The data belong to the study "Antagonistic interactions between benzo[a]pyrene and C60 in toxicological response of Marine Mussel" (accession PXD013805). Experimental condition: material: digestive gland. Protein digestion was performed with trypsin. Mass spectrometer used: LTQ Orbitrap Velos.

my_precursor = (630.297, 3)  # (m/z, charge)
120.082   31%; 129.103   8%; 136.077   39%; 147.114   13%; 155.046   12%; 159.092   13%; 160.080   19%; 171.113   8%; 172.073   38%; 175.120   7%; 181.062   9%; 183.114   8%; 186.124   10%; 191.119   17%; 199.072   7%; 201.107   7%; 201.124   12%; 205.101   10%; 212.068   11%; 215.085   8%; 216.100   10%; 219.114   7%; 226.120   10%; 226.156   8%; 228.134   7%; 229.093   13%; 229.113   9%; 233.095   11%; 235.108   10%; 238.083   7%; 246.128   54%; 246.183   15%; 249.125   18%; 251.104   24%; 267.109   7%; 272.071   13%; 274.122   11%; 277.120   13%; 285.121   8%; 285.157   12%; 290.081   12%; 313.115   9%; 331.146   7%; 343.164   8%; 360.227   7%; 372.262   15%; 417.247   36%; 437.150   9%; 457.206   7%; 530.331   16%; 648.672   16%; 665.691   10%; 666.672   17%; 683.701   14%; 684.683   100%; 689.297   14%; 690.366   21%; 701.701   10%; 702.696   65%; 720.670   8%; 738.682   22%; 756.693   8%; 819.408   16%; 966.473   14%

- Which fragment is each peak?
    147.114 y(1)
  246.183 y(2)
  360.227 y(3)
  417.247 y(4)
  530.331 y(5)
  690.366 y(6)
  819.408 y(7)
  966.473 y(8)
  233.095 b(2)
  689.297 b(7)
  129.103 y(1)-H2O
  215.085 b(2)-H2O
  205.101 a(2)
  228.134 int(GGL)
  229.093 int(NGG)
  285.157 int(IGN)
  331.146 int(C(+57.02)IG)
  343.164 int(GGLD)
  437.150 int(FEC(+57.02))
  120.082 imm F
  136.077 imm Y

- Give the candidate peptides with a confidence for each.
  MTNGGLDYAFEC(+57.02)IGNVK (very strong, 99%)

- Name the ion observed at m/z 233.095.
  The ion observed at m/z 233.095 is b(2). It represents the first 2 residues (MT), charge 1+.

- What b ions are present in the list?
  b2 and b7.

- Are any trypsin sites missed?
  No site was missed.